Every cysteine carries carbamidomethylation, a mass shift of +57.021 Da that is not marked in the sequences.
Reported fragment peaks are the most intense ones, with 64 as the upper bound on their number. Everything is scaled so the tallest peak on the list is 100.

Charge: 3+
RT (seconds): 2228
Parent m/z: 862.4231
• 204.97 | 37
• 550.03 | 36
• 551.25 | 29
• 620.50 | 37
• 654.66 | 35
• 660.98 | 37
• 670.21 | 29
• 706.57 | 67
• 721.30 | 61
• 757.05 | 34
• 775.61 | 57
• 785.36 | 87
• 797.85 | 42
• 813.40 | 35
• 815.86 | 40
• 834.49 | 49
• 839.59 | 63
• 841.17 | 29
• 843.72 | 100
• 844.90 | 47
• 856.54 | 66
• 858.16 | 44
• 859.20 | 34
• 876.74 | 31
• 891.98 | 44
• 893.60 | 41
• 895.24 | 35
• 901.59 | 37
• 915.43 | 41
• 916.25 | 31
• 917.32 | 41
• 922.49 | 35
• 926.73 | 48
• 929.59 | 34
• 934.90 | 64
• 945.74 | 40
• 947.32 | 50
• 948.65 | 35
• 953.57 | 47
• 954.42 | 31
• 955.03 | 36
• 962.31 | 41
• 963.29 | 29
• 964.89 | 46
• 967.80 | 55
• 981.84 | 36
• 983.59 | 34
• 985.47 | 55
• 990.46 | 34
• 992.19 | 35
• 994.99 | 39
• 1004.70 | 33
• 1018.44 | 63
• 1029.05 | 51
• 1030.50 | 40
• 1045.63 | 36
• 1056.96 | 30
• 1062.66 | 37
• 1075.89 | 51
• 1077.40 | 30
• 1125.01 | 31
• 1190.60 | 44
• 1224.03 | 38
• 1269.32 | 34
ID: MTAMDGASKNAGEMIDKLTLAFNR
Posterior probability: 0.99
Molecular formula: C108H181N31O36S3
Calculated mass: 2584.2448 Da
Mass error: +1.0 ppm
Matched intensity: 25%
Backbone bonds with an ion: 8 of 23
From protein: F-ATPase gamma subunit (CELE_Y69A2AR.18, Q95XJ0)
Residues: 256-279
Observed mass: 2584.247 Da
Fragment ions: a2 at 204.97; b5 at 550.03; y5 at 620.50; y6 at 721.30; y22^3+ at 785.36; y7 at 834.49; precursor-18^3+ at 856.54; b17^2+ at 876.74; y8 at 962.31; y8 M+1 at 963.29; b19^2+ at 983.59; y19^2+ at 1018.44; y20^2+ or b21^2+ at 1075.89; y9 at 1077.40; y10 at 1190.60

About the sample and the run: The sample is from Caenorhabditis elegans. Sample details: strain: N2; genotype: wild type; material: whole worms; time: young adult; extract: amyloid enrichment (water-recovered, NaCl-precipitated insoluble fraction). The digest was prepared with trypsin. Which instrument and fragmentation? Orbitrap Fusion Lumos and HCD. Expect fragment mass errors of up to 0.5 m/z.